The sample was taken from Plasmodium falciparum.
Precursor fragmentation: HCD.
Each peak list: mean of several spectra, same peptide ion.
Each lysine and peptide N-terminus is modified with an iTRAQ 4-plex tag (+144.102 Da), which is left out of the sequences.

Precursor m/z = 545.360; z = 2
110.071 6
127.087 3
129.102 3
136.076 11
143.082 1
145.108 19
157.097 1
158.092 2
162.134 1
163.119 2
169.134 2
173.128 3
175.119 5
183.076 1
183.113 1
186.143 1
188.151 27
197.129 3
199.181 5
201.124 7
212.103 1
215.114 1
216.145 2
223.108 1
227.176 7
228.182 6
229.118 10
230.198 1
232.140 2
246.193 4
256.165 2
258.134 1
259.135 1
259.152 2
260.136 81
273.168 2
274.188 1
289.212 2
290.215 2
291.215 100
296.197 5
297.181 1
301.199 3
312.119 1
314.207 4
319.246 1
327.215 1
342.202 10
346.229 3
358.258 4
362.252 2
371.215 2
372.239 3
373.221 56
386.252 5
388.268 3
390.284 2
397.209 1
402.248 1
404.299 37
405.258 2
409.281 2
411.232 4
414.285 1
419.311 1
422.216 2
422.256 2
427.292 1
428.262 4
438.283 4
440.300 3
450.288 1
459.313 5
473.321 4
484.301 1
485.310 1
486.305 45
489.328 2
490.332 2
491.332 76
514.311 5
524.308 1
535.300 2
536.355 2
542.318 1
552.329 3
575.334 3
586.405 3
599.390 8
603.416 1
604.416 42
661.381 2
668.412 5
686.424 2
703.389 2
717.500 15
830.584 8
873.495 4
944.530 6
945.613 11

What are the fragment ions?
291.215 = y1 +K; 404.299 = y2 +L; 491.332 = y3 +S; 604.416 = y4 +I; 717.500 = y5 +L; 830.584 = y6 +L; 260.136 = b1 +D; 373.221 = b2 +L; 486.305 = b3 +L; 599.390 = b4 +I; 686.424 = b5 +S; 274.188 = y1-17; 473.321 = y3-18; 586.405 = y4-18; 668.412 = b5-18; 232.140 = a1; 536.355 = precursor-18^2; 173.128 = int. IS-28; 183.113 = int. IS-18; 199.181 = int. LL-28; 201.124 = int. IS; 227.176 = int. LL; 296.197 = int. LIS-18; 314.207 = int. LIS; 427.292 = int. LLIS; 145.108 = cleaved tag

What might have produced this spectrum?
DLLISLK
Est. probability: 0.99

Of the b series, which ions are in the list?
b1, b2, b3, b4 and b5.

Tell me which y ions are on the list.
y1, y2, y3, y4, y5 and y6.